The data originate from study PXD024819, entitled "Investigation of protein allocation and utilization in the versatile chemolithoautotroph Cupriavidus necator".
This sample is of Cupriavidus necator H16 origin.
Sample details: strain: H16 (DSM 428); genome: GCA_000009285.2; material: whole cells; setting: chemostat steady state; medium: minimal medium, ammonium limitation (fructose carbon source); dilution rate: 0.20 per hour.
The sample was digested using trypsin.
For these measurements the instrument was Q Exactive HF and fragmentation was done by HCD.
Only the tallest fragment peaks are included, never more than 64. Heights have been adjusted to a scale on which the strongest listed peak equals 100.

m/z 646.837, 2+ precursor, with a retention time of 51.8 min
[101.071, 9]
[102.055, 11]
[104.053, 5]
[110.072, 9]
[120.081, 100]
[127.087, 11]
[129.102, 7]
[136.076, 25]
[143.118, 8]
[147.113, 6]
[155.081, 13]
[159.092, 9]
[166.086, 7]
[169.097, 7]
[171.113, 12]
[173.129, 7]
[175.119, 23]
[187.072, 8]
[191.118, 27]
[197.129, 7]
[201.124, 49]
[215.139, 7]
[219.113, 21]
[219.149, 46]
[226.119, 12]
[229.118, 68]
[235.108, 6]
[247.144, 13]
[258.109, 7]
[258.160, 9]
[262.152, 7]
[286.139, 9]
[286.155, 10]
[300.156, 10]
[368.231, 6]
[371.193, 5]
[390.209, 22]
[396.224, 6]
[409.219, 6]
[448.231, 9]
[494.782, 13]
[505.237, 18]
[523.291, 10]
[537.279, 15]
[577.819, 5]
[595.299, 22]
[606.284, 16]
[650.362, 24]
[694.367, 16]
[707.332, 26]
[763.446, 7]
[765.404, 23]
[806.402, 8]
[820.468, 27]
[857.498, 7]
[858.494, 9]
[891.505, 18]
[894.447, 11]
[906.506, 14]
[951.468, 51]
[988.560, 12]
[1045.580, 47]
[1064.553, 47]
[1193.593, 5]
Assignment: VELGEAVFWSR
Confidence: 99%
Modified residues: none; Monoisotopic mass: 1291.6561 Da; Intensity explained: 51%; Termini: one end was not made by the enzyme
Ions assigned: 175.119 y1 | 262.152 y2 | 448.231 y3 | 595.299 y4 | 694.367 y5 | 765.404 y6 | 894.447 y7 | 951.468 y8 | 1064.553 y9 | 1193.593 y10 | 229.118 b2 | 201.124 a2 | 143.118 LG-CO internal | 171.113 LG internal | 187.072 GE internal | 219.149 VF-CO internal | 247.144 VF internal | 258.109 GEA internal | 300.156 ELG internal | 371.193 LGEA internal | 102.055 Imm-E | 120.081 Imm-F | 159.092 Imm-W